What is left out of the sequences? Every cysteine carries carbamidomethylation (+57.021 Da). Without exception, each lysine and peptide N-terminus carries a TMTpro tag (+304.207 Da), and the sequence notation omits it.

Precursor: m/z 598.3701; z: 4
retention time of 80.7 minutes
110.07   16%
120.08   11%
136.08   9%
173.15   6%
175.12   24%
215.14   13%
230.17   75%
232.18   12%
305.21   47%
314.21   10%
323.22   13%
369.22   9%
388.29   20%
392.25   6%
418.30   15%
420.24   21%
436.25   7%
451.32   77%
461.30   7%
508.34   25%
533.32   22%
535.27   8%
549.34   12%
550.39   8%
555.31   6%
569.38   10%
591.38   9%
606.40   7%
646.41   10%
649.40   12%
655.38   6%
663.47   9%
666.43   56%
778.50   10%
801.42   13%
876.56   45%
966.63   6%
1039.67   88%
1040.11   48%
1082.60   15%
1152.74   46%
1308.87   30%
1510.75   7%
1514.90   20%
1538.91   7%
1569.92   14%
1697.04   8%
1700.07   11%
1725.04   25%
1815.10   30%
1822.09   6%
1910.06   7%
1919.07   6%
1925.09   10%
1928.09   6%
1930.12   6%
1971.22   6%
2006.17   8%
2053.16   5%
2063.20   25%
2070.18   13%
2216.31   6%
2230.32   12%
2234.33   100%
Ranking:
1. N(deam)DKDKPLPPLLAR (very high)
Molecular formula: C90[13C]21H187N21[15N]6O29
Calculated monoisotopic mass: 2389.4515 Da
Mass error: -0.1 ppm
Share of listed intensity explained: 27%
Protein's organism: Mus musculus
Residues whose order the peaks leave open: K3-D4, P6-L7, P9-A12
Peak identities: 175.12 = y1+, 569.38 = y5+, 666.43 = y6+, 876.56 = y8+, 1308.87 = y9+, 1971.22 = y12+, 420.24 = b1+, 535.27 = b2+, 1082.60 = b4+, 1514.90 = b5+, 1725.04 = b7+, 1822.09 = b8+, 649.40 = y6-NH3+, 392.25 = a1+, 1697.04 = a7+, 305.21 = cleaved tag

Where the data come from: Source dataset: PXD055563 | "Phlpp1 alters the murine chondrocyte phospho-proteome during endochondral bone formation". Material from Mus musculus was analysed. The sample: material: chondrocytes; extract: total protein (unenriched); fraction: 12. Digestion was done with trypsin. The mass spectrometer used for acquisition was Orbitrap Fusion Lumos.